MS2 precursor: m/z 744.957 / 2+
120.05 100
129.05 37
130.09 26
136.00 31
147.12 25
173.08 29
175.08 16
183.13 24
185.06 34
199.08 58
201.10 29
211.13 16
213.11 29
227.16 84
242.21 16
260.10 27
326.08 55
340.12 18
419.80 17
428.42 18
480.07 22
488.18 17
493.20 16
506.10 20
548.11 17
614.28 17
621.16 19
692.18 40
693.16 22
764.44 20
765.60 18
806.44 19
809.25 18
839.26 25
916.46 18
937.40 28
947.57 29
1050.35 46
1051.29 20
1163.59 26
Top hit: LLVLLQDLTYGIK (confidence 0.99)
Monoisotopic mass: 1487.8963 Da | Matched intensity: 43% | Backbone bonds with an ion: 8 of 12
Peak assignments: y1 147.12, y2 260.10, y4 480.07, y7 809.25, y8 937.40, y9 1050.35, y10 1163.59, b2 227.16, b3 326.08, y1-H2O 129.05, y2-H2O 242.21, a2 199.08, imm(Y) 136.00, y9 isotope 1051.29

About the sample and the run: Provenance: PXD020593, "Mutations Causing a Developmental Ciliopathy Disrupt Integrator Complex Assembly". Species in the dataset: Drosophila melanogaster and Homo sapiens. The sample: strain: S2. Enzyme used for proteolysis: trypsin. Acquisition was done on Orbitrap Fusion. MS2 resolution: low (0.5 m/z tolerance).